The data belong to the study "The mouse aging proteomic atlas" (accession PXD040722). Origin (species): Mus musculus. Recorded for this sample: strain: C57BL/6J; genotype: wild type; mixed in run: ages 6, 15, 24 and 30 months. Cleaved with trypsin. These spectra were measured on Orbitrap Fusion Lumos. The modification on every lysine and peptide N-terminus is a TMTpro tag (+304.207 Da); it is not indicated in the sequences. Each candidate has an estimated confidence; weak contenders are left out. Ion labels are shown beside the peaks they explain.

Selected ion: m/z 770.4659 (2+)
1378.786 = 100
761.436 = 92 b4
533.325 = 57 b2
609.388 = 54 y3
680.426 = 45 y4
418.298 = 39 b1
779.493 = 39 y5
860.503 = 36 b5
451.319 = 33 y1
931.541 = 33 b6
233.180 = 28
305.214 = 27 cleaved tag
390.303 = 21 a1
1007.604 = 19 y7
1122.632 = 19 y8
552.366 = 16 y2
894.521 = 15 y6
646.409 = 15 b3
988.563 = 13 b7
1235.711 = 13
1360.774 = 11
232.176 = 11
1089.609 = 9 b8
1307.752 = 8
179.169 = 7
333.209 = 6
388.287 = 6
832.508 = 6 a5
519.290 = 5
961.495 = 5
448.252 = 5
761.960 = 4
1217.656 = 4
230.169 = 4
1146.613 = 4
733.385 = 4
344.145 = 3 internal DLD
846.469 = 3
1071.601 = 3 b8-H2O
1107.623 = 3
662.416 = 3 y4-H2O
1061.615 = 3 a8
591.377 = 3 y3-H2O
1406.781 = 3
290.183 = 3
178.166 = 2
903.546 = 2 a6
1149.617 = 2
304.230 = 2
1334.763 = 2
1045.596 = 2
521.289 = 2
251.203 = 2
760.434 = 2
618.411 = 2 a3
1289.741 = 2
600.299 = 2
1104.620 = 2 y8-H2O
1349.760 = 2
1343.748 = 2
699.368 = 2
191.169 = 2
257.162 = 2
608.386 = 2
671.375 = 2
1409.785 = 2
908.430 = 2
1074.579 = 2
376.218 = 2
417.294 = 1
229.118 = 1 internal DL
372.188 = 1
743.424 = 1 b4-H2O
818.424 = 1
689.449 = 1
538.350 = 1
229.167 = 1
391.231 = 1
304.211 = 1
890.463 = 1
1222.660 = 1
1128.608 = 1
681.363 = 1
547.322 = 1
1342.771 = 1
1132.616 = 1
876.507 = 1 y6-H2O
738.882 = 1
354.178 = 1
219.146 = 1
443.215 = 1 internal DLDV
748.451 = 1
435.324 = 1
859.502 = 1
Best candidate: IDLDVAGTK
Match confidence: 99%
Could also be: none found
PTMs: only the fixed ones
Calculated mass: 1538.9165 Da
Precursor error: +0.5 ppm
Cleavages seen: 8 of 8
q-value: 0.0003
Neutral mass: 1538.917 Da
Order taken from the database: none